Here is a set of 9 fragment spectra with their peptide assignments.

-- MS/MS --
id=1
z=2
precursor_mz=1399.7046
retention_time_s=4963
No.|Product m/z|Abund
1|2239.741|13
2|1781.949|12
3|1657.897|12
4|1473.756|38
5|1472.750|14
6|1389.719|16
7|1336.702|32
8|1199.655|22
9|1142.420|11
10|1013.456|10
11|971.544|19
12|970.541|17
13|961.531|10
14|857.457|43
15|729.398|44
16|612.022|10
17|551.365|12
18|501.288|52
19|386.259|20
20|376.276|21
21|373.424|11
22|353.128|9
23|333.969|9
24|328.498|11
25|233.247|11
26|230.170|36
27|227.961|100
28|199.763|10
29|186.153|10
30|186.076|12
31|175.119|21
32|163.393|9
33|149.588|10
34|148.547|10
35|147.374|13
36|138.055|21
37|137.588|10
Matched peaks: 175.119 y1; 230.170 tag ion; 386.259 b2; 501.288 b3; 729.398 b5; 857.457 b6; 970.541 b7; 971.544 b7 iso1; 1389.719 y12-CH4SO
Top hit: (+229.16)-GVDLDQLLDM(+15.99)PNNQLVELM(+15.99)HSR
Probability: 90%
Other contenders: none
Molecular formula: C115[13C]4H197N32[15N]O40S2
Theoretical neutral mass: 2797.3942 Da
Precursor mass error: +0.2 ppm
Explained intensity: 36%
Bond coverage: 6 of 21
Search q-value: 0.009
From protein: 40S ribosomal protein S15 (RpS15, Q7JZW2)
Position in protein: 22-43

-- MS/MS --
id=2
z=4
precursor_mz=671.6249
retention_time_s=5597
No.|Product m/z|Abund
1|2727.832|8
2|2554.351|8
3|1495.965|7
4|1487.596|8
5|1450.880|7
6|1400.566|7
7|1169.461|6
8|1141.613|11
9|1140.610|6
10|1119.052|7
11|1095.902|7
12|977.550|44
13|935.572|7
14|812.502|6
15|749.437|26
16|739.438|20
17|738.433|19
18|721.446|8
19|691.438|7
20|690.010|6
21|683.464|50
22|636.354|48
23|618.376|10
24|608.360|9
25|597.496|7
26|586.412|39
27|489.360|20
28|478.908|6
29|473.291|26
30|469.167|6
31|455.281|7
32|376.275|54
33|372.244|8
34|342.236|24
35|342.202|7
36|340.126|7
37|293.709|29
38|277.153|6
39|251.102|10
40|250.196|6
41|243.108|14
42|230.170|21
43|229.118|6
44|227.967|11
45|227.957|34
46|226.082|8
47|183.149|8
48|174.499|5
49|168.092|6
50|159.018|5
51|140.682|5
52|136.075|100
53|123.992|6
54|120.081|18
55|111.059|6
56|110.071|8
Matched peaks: 136.075 imm. Y; 229.118 internal LD; 230.170 tag ion; 243.108 internal NQ; 277.153 internal YL; 293.709 y3++; 342.202 internal LLD; 342.236 y4++; 372.244 b2; 376.275 y1; 455.281 b3-H2O; 473.291 b3; 489.360 y2; 586.412 y3; 608.360 a4; 636.354 b4; 683.464 y4; 721.446 a5; 749.437 b5; 812.502 y5; 977.550 b7; 1140.610 b8
Top hit: (+229.16)-AATYLLDYYLVNQNEPPIK(+229.16)
Probability: 99%
Other contenders: none
Molecular formula: C120[13C]8H197N25[15N]2O35
Theoretical neutral mass: 2682.4674 Da
Precursor mass error: +1.1 ppm
Explained intensity: 65%
Bond coverage: 11 of 18
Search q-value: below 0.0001
From protein: Lethal (3) 80Fj, isoform A (l(3)80Fj, Q7PLL6)
Position in protein: 2489-2507

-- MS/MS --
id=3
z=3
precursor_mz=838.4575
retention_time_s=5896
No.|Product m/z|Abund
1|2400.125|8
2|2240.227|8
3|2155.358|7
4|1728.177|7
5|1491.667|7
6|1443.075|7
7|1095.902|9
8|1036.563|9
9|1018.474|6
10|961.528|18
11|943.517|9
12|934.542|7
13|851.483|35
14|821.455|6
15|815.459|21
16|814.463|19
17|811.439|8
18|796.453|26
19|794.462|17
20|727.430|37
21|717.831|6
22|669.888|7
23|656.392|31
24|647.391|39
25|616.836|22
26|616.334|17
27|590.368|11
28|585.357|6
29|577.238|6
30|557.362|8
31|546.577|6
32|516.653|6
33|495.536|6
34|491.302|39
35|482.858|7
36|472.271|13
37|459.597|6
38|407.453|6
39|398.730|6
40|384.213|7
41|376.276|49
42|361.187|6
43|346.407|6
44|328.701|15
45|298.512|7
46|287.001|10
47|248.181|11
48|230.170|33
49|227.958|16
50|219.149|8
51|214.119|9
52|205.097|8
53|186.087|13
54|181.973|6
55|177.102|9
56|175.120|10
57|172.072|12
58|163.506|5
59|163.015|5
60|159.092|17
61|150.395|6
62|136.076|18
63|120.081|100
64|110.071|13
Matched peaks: 120.081 imm. F; 172.072 internal NG; 177.102 internal GF-CO; 186.087 internal NA; 205.097 internal GF; 214.119 internal VN; 230.170 tag ion; 361.187 internal FVN; 376.276 y1; 472.271 b2; 491.302 y2; 557.362 a3; 585.357 b3; 590.368 y3; 647.391 y4; 656.392 b4; 727.430 b5; 794.462 y5; 796.453 b6-H2O; 814.463 b6; 851.483 y6; 943.517 b7-H2O; 961.528 b7; 1036.563 y8
Top hit: (+229.16)-QNLAASFVNGFVNAGFGVDK(+229.16)
Probability: 99%
Other contenders: none
Molecular formula: C109[13C]8H179N27[15N]2O32
Theoretical neutral mass: 2512.3480 Da
Precursor mass error: +1.1 ppm
Explained intensity: 61%
Bond coverage: 13 of 19
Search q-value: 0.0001
From protein: 26S proteasome non-ATPase regulatory subunit 2 (Rpn1, Q9VW54)
Position in protein: 366-385

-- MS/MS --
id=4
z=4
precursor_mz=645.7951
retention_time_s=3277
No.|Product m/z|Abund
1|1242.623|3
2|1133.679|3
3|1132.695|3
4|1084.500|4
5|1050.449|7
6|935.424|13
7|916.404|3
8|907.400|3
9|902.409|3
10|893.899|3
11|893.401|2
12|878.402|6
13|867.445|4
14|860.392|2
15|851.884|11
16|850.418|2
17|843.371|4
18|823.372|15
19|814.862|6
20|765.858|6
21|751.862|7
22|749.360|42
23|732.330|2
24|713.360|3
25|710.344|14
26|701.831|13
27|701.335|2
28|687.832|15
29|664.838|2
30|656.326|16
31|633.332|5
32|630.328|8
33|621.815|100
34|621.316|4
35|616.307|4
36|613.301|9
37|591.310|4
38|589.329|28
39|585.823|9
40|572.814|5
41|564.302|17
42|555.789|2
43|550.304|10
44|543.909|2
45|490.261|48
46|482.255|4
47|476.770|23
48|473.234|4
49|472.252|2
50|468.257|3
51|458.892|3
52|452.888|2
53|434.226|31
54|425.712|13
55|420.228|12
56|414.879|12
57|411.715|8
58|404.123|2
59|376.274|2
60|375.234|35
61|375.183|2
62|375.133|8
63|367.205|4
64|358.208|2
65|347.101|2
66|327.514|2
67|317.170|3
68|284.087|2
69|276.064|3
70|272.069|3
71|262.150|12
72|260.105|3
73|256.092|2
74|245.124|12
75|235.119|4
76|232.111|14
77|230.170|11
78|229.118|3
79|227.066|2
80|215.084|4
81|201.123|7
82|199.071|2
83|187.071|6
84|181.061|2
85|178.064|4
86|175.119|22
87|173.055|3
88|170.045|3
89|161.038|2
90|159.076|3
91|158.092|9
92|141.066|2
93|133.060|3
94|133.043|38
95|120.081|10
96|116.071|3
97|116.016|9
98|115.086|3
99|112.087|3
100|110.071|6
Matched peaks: 110.071 imm. H; 112.087 imm. R-NH3; 120.081 imm. F; 133.043 imm. C(cam); 158.092 y1-NH3; 159.076 internal GE-CO; 173.055 internal DG; 175.119 y1; 187.071 internal GE; 201.123 internal LS; 229.118 internal DL; 230.170 tag ion; 232.111 internal C(+57.02)V-CO; 235.119 internal PH; 245.124 y2-NH3; 260.105 internal C(+57.02)V; 262.150 y2; 276.064 internal DC(+57.02); 317.170 b3++; 327.514 b6+++; 347.101 internal GEC(+57.02); 358.208 y3-NH3; 375.133 internal C(+57.02)VD; 375.183 y6++; 375.234 y3; 404.123 internal DC(+57.02)Q; 414.879 b8+++; 425.712 b5-NH3++; 434.226 b5++; 472.252 y4-H2O; 473.234 y4-NH3; 482.255 b6-NH3++; 490.261 y4; 555.789 b7-NH3++; 564.302 b7++; 589.329 y5; 613.301 b8-NH3++; 616.307 b3-NH3; 621.815 b8++; 633.332 b3; 701.831 b9++; 713.360 b4-NH3; 732.330 y6-NH3; 749.360 y6; 765.858 b10++; 814.862 b11-NH3++; 823.372 b11++; 843.371 b12-NH3++; 850.418 b5-NH3; 851.884 b12++; 860.392 y7-H2O; 867.445 b5; 878.402 y7; 907.400 b13-H2O++; 916.404 b13++; 935.424 y8; 1050.449 y9; 1242.623 b8
Top hit: (+229.16)-SC(+57.02)RPHLFDC(+57.02)QDGEC(+57.02)VDLSR
Probability: 99%
Other contenders: none
Molecular formula: C102[13C]4H167N32[15N]O36S3
Theoretical neutral mass: 2579.1518 Da
Precursor mass error: -0.2 ppm
Explained intensity: 75%
Bond coverage: 15 of 18
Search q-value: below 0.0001

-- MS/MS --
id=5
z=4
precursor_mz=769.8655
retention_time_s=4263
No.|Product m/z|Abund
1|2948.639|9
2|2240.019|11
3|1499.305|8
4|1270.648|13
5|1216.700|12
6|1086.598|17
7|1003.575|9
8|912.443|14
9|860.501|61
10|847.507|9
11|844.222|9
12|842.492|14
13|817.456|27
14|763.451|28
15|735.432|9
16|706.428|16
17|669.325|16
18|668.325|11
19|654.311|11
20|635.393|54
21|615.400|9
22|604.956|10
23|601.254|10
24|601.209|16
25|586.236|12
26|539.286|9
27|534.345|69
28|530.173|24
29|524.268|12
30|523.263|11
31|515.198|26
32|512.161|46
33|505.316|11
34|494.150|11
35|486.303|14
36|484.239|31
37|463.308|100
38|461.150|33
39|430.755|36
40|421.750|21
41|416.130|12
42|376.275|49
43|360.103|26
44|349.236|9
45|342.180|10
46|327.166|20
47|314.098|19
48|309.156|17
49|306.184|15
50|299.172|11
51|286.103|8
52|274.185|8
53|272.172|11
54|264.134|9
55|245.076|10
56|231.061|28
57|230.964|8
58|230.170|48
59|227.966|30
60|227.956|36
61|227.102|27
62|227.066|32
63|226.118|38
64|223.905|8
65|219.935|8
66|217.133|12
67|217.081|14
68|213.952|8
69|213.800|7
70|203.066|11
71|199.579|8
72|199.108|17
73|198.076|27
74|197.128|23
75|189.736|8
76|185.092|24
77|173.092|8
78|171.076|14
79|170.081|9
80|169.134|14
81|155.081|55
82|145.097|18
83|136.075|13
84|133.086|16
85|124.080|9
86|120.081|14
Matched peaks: 120.081 imm. F; 217.081 a2; 226.118 internal PGA; 227.066 b2-H2O; 230.170 tag ion; 245.076 b2; 327.166 internal PGAT; 342.180 internal PFP; 360.103 b3; 376.275 y1; 421.750 y7-H2O++; 430.755 y7++; 461.150 b4; 463.308 y2; 484.239 internal PVTAD; 530.173 b5-H2O; 534.345 y3; 601.209 b6-H2O; 635.393 y4; 706.428 y5; 763.451 y6; 842.492 y7-H2O; 860.501 y7; 1086.598 y9
Top hit: (+42.01)-SDDTSASGGTSAPFPSPVTADPEPGATASK(+229.16)
Probability: 90%
Other contenders: none
Molecular formula: C127[13C]4H203N32[15N]O52
Theoretical neutral mass: 3075.4359 Da
Precursor mass error: -1.0 ppm
Explained intensity: 46%
Bond coverage: 11 of 29
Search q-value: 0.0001
From protein: Restin homolog (CLIP-190, Q9VJE5)
Position in protein: 2-31

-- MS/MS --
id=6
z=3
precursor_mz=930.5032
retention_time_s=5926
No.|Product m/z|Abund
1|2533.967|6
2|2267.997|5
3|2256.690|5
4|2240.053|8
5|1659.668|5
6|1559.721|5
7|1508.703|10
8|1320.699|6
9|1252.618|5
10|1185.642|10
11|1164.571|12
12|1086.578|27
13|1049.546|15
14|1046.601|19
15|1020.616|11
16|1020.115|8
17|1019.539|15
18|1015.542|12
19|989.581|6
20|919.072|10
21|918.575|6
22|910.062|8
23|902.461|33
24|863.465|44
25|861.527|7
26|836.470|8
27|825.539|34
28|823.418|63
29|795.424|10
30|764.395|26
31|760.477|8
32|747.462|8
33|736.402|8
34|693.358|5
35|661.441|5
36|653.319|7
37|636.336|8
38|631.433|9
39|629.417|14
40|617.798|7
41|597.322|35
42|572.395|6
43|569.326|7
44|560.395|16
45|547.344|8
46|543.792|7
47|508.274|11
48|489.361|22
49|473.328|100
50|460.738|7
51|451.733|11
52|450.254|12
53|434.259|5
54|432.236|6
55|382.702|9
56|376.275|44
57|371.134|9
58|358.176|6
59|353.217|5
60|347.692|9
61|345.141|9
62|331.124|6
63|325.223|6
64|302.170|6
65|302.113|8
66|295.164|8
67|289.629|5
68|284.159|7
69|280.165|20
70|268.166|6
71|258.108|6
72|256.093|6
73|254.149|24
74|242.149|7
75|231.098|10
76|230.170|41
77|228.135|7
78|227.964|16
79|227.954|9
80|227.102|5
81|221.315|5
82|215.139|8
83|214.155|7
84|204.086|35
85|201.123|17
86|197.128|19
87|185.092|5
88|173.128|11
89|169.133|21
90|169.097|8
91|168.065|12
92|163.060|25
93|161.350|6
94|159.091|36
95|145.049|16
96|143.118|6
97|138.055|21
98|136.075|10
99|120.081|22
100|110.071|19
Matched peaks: 120.081 imm. F; 159.091 imm. W; 230.170 tag ion; 254.149 internal PVG; 258.108 internal AAD; 345.141 internal DSAA; 353.217 internal PVGV; 376.275 y1; 473.328 y2; 572.395 y3; 629.417 y4; 636.336 b3; 736.402 a4; 764.395 b4; 825.539 y6; 863.465 b5; 1049.546 b6; 1164.571 b7; 1508.703 b11
Top hit: (+229.16)-FVC(+57.02)QVWDSAADITEIPVGVPK(+229.16)
Probability: 99%
Other contenders: none
Molecular formula: C122[13C]8H203N27[15N]2O36S
Theoretical neutral mass: 2788.4875 Da
Precursor mass error: +0.1 ppm
Explained intensity: 34%
Bond coverage: 11 of 20
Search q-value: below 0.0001
From protein: LD15586p (l(2)k09913, Q7K274)
Position in protein: 245-265

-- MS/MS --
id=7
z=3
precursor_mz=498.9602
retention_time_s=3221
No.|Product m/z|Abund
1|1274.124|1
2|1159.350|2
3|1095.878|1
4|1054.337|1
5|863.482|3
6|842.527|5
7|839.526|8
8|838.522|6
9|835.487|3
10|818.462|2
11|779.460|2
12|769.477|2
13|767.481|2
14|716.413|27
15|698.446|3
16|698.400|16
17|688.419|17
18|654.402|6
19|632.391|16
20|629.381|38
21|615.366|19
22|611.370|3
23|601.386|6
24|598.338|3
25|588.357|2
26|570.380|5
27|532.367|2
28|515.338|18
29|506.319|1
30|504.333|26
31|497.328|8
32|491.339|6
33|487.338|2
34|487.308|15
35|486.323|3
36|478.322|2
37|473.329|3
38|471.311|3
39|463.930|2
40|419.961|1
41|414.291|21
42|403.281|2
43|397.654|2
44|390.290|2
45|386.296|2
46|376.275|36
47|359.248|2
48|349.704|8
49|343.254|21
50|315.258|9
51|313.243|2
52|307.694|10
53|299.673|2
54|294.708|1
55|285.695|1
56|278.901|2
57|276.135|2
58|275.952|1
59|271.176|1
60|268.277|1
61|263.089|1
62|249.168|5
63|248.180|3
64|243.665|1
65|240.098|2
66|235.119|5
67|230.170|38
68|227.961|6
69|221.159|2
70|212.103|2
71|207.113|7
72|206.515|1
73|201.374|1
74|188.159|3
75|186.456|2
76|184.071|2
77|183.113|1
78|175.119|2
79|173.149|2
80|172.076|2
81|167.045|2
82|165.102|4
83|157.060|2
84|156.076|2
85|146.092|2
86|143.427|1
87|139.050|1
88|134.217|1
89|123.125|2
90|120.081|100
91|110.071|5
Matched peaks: 120.081 imm. F; 230.170 tag ion; 276.135 internal FQ; 315.258 a1; 343.254 b1; 359.248 y1-NH3; 376.275 y1; 386.296 a2; 414.291 b2; 486.323 y2-H2O; 487.308 y2-NH3; 497.328 b3-H2O; 504.333 y2; 515.338 b3; 601.386 a4; 611.370 b4-H2O; 615.366 y3-NH3; 629.381 b4; 632.391 y3; 688.419 a5; 698.400 b5-H2O; 716.413 b5; 779.460 y4; 835.487 a6; 863.482 b6
Top hit: (+229.16)-LATNSFQQK(+229.16)
Probability: 99%
Other contenders: none
Molecular formula: C61[13C]8H113N15[15N]2O19
Theoretical neutral mass: 1493.8608 Da
Precursor mass error: -1.3 ppm
Explained intensity: 72%
Bond coverage: 8 of 8
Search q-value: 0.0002
From protein: Doublesex cognate 73A (dsx-c73A, Q9VV62)
Position in protein: 354-362

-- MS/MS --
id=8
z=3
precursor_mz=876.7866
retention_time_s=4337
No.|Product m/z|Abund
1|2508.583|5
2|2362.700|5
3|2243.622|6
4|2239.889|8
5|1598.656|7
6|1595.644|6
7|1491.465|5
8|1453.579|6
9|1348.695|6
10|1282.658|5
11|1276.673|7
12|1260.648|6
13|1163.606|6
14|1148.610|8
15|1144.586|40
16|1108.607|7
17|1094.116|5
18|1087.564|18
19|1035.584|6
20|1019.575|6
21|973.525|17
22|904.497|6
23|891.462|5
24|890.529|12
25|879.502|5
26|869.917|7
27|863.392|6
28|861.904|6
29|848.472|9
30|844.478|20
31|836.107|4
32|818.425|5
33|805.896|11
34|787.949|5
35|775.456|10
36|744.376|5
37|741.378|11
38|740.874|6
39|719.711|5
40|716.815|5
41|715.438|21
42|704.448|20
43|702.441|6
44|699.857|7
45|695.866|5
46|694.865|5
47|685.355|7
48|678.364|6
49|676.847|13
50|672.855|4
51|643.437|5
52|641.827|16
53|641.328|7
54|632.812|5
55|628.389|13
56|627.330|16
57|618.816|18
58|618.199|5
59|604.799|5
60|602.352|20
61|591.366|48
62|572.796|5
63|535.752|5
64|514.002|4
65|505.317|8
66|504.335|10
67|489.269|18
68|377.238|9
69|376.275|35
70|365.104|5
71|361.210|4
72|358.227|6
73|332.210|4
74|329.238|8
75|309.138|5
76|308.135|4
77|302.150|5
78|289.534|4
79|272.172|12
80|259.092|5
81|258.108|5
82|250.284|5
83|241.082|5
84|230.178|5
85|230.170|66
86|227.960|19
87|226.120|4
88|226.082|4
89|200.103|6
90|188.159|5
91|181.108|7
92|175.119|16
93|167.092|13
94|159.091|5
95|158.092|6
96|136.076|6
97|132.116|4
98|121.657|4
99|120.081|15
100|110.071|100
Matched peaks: 110.071 imm. H; 159.091 imm. W; 200.103 internal AQ; 230.170 tag ion; 241.082 internal EE-H2O; 258.108 internal QE; 259.092 internal EE; 361.210 b1; 376.275 y1; 489.269 b2; 504.335 y2; 591.366 y3; 602.352 b3; 632.812 b9-NH3++; 641.328 b9++; 676.847 b10++; 704.448 y4; 715.438 b4; 740.874 b11++; 844.478 b5; 869.917 b13++; 890.529 y5; 973.525 b6; 1019.575 y6; 1087.564 b7; 1144.586 b8; 1148.610 y7; 1276.673 y8
Top hit: (+229.16)-MQLLEENGHAQEEWISQK(+229.16)
Probability: 99%
Other contenders: none
Molecular formula: C109[13C]8H184N28[15N]2O36S
Theoretical neutral mass: 2627.3419 Da
Precursor mass error: -1.5 ppm
Explained intensity: 52%
Bond coverage: 17 of 17
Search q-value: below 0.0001

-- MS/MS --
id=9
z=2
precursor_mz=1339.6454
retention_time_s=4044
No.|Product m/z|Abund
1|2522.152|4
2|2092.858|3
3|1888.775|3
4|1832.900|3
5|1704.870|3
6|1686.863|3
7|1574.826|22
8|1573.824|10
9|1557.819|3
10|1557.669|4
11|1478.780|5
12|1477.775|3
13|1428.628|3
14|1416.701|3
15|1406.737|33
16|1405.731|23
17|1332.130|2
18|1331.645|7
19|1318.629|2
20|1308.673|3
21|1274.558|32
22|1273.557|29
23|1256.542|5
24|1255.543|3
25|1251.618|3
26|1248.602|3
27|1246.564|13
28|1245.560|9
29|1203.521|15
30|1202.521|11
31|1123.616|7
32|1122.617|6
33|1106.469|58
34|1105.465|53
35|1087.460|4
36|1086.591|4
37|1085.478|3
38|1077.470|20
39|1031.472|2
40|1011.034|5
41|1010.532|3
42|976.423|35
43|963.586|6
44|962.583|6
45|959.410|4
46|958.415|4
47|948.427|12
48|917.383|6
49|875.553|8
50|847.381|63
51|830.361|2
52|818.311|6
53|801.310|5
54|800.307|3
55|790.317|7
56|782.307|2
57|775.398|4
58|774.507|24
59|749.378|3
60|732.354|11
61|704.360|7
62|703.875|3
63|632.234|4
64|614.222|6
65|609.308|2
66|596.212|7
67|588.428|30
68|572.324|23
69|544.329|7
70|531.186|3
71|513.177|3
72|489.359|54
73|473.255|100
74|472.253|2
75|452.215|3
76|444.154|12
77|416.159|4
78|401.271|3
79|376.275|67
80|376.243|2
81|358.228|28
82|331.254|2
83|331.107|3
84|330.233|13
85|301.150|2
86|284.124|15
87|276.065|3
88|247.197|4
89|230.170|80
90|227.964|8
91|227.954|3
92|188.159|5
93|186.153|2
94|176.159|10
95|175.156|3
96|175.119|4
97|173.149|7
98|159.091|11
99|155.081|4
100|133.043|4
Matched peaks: 133.043 imm. C(cam); 155.081 internal PG; 159.091 imm. W; 230.170 tag ion; 276.065 internal C(+57.02)D; 284.124 internal PGE; 330.233 a1; 358.228 b1; 376.275 y1; 444.154 internal PGEC(+57.02); 452.215 internal PAPGE; 473.255 b2; 489.359 y2; 531.186 internal PGEC(+57.02)S; 544.329 a3; 572.324 b3; 588.428 y3; 632.234 internal PGEC(+57.02)ST; 704.360 a4; 732.354 b4; 774.507 y4; 830.361 b5-NH3; 847.381 b5; 875.553 y5; 948.427 a6; 958.415 b6-H2O; 959.410 b6-H2O iso1; 962.583 y6; 963.586 y6 iso1; 976.423 b6; 1077.470 a7; 1087.460 b7-H2O; 1105.465 b7; 1106.469 b7 iso1; 1122.617 y7; 1123.616 y7 iso1; 1202.521 b8; 1203.521 b8 iso1; 1245.560 a9; 1246.564 a9 iso1; 1255.543 b9-H2O; 1256.542 b9-H2O iso1; 1273.557 b9; 1274.558 b9 iso1; 1308.673 y9; 1405.731 y10; 1406.737 y10 iso1; 1573.824 y12
Top hit: (+229.16)-QDVC(+57.02)DEEPAPGEC(+57.02)STWVLK(+229.16)
Probability: 99%
Other contenders: none
Molecular formula: C109[13C]8H182N26[15N]2O39S2
Theoretical neutral mass: 2677.2769 Da
Precursor mass error: -0.3 ppm
Explained intensity: 82%
Bond coverage: 17 of 18
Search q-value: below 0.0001
From protein: Papilin (Ppn, Q868Z9)
Position in protein: 1919-1937

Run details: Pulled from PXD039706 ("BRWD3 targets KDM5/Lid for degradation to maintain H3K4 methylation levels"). Biological source: Drosophila melanogaster. Experimental condition: material: embryos; time: 18-24 h after egg laying; extract: anti-HA immunoprecipitation; mixed conditions: BRWD3-HA IP and Oregon-R control IP, 3 replicates each. The enzyme used for digestion was trypsin. Fragmentation: HCD; instrument: Orbitrap Fusion.